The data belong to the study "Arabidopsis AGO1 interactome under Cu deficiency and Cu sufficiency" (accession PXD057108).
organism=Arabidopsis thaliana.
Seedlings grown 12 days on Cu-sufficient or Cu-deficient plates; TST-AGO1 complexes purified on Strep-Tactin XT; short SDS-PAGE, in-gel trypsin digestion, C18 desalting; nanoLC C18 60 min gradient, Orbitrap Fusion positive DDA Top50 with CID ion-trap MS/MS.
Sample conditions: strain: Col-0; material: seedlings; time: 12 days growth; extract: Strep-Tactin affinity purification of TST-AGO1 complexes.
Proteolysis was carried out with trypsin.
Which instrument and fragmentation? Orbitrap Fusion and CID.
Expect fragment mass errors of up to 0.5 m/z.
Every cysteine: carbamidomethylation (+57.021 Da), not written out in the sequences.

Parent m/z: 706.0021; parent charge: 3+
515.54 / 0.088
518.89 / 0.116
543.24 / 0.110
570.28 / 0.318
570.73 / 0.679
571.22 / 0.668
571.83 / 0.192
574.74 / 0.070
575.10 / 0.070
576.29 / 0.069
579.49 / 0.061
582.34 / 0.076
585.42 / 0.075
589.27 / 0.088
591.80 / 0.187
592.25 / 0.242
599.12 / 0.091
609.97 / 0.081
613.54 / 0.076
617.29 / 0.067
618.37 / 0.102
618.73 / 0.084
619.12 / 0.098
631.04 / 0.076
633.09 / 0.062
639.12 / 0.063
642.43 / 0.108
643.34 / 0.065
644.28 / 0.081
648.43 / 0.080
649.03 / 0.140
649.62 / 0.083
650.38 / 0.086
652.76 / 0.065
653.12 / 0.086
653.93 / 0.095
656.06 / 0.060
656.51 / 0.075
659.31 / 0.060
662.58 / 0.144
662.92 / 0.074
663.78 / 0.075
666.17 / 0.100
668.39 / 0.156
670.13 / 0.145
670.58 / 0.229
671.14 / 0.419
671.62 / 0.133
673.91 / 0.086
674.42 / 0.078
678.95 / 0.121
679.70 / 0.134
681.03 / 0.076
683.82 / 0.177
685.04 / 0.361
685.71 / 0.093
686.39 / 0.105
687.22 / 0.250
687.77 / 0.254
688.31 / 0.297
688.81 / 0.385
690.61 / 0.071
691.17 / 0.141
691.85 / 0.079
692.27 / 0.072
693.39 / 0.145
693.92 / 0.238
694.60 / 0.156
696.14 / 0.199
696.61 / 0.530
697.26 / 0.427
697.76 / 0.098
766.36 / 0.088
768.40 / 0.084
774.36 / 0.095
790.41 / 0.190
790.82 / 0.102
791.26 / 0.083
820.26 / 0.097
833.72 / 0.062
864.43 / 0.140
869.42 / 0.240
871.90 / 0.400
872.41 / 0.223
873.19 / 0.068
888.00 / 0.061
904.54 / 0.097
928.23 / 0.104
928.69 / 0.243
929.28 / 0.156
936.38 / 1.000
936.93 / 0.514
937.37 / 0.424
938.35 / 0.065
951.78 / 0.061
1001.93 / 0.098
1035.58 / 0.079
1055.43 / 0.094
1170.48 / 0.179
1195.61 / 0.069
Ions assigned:
- 650.38: b5
- 790.41: y13^2
- 871.90: y14^2 or b14^2
- 936.93: b15^2
Top candidate: EEDYITDFEMELLLMPK - 0.90
Modified residues: none | Monoisotopic mass: 2114.9792 Da | Error: +2.5 ppm | Explained intensity: 7% | Backbone bonds with an ion: 3 of 16 | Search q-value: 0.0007